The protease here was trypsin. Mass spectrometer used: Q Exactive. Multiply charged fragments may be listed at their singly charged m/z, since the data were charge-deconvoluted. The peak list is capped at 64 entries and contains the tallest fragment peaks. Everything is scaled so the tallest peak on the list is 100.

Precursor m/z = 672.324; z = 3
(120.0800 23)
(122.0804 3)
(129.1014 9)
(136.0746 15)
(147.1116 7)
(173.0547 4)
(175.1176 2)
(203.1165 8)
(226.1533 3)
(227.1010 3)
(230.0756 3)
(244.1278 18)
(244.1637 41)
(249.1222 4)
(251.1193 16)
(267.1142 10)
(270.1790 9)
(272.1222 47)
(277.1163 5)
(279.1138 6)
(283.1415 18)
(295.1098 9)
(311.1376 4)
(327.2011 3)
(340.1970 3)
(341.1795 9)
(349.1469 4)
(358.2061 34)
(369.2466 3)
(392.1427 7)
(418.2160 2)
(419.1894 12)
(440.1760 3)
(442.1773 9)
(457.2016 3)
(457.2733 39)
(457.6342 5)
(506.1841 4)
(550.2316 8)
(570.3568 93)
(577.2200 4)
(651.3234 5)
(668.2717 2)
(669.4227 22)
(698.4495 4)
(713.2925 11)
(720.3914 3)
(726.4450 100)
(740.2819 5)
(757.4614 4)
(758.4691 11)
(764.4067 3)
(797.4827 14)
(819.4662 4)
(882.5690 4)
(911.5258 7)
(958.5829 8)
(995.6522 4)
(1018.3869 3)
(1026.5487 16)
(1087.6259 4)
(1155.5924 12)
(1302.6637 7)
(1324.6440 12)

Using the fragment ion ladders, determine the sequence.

The precursor's neutral mass is 2013.950 Da, given m/z 672.324 and charge 3+.

y series, reading in from the C-terminus, initial value water plus a proton (19.018):
y1 147.1116: +128.0938 = K
y2 244.1637: +97.0521 = P
y3 358.2061: +114.0424 = N
y4 457.2733: +99.0672 = V
y5 570.3568: +113.0835 = L/I
y6 669.4227: +99.0659 = V
y7 726.4450: +57.0223 = G
y8 797.4827: +71.0377 = A
y9 911.5258: +114.0431 = N
y10 1026.5487: +115.0229 = D
y11 1155.5924: +129.0437 = E
y12 1302.6637: +147.0713 = F
From the end of the y ladder to the whole peptide (MH+): 712.29 = a gap of unknown composition

The b-ion series, read from the N-terminus, with a start of 1.007 (one proton):
b2 173.0547: +172.0474 = possibly D + G
b3 272.1222: +99.0675 = V
b4 419.1894: +147.0672 = F
b5 550.2316: +131.0422 = M
b6 713.2925: +163.0609 = Y

What the steps support is <172.0474>VFMYFEDNAGVLVNPK; they leave the rest open. Read L as L or I.

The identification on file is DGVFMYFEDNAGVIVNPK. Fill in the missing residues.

172.0474 = DG (calculated 172.048)
Total: 2013.951 Da calculated, 2013.950 Da from the precursor.

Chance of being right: 99%
Annotated peaks: 147.1116 y(1), 244.1637 y(2), 358.2061 y(3), 457.2733 y(4), 570.3568 y(5), 669.4227 y(6), 726.4450 y(7), 797.4827 y(8), 911.5258 y(9), 1026.5487 y(10), 1155.5924 y(11), 1302.6637 y(12), 173.0547 b(2), 272.1222 b(3), 419.1894 b(4), 550.2316 b(5), 713.2925 b(6), 129.1014 y(1)-H2O, 226.1533 y(2)-H2O, 340.1970 y(3)-H2O, 341.1795 y(3)-NH3, 244.1278 a(3), 230.0756 int. DN, 249.1222 int. FE-CO, 251.1193 int. FM-CO, 267.1142 int. MY-CO, 270.1790 int. GVI, 277.1163 int. FE, 279.1138 int. FM, 283.1415 int. YF-CO, 295.1098 int. MY, 311.1376 int. YF, 327.2011 int. IVN, 369.2466 int. GVIV, 392.1427 int. FED, 440.1760 int. YFE, 442.1773 int. FMY, 506.1841 int. FEDN, 120.0800 Imm-F, 136.0746 Imm-Y